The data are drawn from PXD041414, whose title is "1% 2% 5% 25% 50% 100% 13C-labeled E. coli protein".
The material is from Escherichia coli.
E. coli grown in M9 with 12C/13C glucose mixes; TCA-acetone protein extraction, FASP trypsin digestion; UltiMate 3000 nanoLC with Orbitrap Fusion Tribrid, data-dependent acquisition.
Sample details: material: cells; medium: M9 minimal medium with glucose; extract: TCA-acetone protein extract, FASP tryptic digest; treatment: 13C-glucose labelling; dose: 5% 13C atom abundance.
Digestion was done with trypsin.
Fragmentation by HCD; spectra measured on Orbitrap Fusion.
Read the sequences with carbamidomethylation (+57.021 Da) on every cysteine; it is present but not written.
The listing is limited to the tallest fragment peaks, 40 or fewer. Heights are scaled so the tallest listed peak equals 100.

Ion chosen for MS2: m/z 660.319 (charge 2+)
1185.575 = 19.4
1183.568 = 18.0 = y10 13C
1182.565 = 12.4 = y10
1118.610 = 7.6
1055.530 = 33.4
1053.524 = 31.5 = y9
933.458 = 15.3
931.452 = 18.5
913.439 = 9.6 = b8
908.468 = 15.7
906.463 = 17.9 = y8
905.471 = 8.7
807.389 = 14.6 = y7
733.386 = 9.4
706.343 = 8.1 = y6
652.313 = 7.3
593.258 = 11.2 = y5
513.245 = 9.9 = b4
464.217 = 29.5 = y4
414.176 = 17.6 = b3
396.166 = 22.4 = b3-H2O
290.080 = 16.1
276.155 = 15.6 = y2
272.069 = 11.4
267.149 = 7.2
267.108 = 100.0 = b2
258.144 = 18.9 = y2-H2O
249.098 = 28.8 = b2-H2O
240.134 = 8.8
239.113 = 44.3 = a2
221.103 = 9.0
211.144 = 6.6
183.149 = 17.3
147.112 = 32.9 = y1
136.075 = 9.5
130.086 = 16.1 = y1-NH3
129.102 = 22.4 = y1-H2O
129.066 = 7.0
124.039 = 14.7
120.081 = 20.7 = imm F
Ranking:
1) HEFVTLEGMEK (very high)
Formula: C58H90N14O19S
Theoretical neutral mass: 1318.6227 Da
Explained intensity: 67%
Cleavages seen: 10 of 10
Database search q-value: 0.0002